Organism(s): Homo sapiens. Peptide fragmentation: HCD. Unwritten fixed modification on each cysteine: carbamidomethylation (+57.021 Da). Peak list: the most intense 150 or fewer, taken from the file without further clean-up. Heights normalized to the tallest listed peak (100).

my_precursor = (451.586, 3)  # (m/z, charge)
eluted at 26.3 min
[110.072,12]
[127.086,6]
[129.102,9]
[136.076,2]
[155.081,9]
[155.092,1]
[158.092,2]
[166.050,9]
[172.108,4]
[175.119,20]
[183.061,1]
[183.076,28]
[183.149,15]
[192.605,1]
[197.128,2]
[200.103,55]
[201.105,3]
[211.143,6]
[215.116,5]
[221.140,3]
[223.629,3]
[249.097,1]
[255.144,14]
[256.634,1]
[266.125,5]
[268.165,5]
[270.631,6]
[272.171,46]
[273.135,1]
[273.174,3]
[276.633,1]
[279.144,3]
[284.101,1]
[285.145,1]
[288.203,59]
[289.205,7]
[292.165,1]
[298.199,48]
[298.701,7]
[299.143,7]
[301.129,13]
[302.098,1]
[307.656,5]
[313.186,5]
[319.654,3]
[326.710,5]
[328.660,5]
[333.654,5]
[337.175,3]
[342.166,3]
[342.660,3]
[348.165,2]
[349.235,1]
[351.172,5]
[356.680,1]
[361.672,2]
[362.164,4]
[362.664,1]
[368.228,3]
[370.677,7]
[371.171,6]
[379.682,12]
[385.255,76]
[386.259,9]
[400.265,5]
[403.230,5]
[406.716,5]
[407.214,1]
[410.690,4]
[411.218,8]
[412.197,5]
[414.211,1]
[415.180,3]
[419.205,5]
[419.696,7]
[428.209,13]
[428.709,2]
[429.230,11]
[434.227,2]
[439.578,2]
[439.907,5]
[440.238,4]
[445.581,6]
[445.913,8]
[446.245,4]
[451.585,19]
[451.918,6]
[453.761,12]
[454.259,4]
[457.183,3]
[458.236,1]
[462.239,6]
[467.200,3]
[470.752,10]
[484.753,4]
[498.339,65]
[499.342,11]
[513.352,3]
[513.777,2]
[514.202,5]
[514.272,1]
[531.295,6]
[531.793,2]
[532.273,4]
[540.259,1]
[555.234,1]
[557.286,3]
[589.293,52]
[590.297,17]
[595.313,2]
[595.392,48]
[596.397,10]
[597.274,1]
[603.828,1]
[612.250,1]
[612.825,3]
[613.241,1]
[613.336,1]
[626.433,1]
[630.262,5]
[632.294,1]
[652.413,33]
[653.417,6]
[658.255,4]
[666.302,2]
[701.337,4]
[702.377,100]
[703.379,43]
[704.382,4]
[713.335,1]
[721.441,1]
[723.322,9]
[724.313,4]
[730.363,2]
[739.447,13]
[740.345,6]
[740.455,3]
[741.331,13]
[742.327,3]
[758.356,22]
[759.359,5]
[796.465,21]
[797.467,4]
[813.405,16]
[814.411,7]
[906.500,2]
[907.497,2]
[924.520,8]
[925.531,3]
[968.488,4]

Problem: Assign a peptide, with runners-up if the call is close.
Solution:
1. KYHQGSGPILPR: confident, 99%

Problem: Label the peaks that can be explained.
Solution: 175.12 y1 | 272.17 y2 | 385.26 y3 | 498.34 y4 | 595.39 y5 | 298.20 y5(2+) | 652.41 y6 | 326.71 y6(2+) | 739.45 y7 | 796.47 y8 | 924.52 y9 | 531.30 y10(2+) | 612.83 y11(2+) | 292.17 b2 | 215.12 b3(2+) | 557.29 b4 | 279.14 b4(2+) | 307.66 b5(2+) | 701.34 b6 | 351.17 b6(2+) | 758.36 b7 | 379.68 b7(2+) | 428.21 b8(2+) | 968.49 b9 | 484.75 b9(2+) | 158.09 y1-17 | 255.14 y2-17 | 368.23 y3-17 | 721.44 y7-18 | 453.76 y9-18(2+) | 603.83 y11-18(2+) | 411.22 b3-18 | 412.20 b3-17 | 540.26 b4-17 | 270.63 b4-17(2+) | 597.27 b5-17 | 299.14 b5-17(2+) | 342.17 b6-18(2+) | 342.66 b6-17(2+) | 740.35 b7-18 | 741.33 b7-17 | 370.68 b7-18(2+) | 371.17 b7-17(2+) | 419.21 b8-18(2+) | 419.70 b8-17(2+) | 730.36 a7 | 445.58 parent-18(3+) | 445.91 parent-17(3+) | 451.59 parent(3+) | 127.09 GP-28 internal | 155.08 GP internal | 183.15 PI-28 internal | 211.14 PI internal | 266.13 HQ internal | 268.17 GPI internal | 273.14 YH-28 internal | 301.13 YH internal | 110.07 imm H | 136.08 imm Y | 273.17 y2 isotope | 298.70 y5(2+) isotope | 386.26 y3 isotope | 428.71 b8(2+) isotope | 446.25 parent-17(3+) isotope | 451.92 parent(3+) isotope | 454.26 y9-18(2+) isotope | 499.34 y4 isotope | 531.79 y10(2+) isotope | 596.40 y5 isotope | 653.42 y6 isotope | 740.46 y7 isotope | 742.33 b7-17 isotope | 759.36 b7 isotope | 797.47 y8 isotope | 925.53 y9 isotope